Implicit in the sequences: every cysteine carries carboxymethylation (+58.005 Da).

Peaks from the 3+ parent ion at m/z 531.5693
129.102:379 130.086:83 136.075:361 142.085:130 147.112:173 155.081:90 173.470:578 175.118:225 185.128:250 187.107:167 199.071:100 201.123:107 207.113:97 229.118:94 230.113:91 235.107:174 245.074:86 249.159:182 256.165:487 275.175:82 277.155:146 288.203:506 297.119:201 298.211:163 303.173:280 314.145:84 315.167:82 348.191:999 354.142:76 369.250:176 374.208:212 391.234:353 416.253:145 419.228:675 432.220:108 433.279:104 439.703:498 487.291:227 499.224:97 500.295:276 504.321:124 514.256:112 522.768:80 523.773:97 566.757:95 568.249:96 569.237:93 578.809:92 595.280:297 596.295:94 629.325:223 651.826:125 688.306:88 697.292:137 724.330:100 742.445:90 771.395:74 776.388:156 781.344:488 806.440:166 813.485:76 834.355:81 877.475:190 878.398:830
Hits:
  QGQGQSEPGEYEQR, 0.99
Modifications: none
Precursor mass error: -0.1 ppm
Cleavages seen: 9 of 13
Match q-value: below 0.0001
Protein match: Cell surface glycoprotein MUC18 (MCAM, P43121)
Precursor neutral mass: 1591.686 Da
Explained peaks:
- imm(Y), 136.08
- y1, 175.12
- b3-NH3, 297.12
- y2, 303.17
- b3, 314.15
- b4-NH3, 354.14
- y3, 432.22
- y7^2+, 439.70
- b5, 499.22
- b6-H2O, 568.25
- y4, 595.28
- b7-H2O, 697.29
- y5, 724.33
- y6, 781.34
- y7, 878.40

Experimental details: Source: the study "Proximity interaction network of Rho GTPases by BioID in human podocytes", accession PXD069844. The biological source of the sample is Homo sapiens. Conditions of this sample: material: immortalized podocytes, streptavidin pulldown; treatment: BioID bait Cdc42; genotype: wild type. The proteins underwent trypsin digestion. Mass spectrometer: Orbitrap Fusion.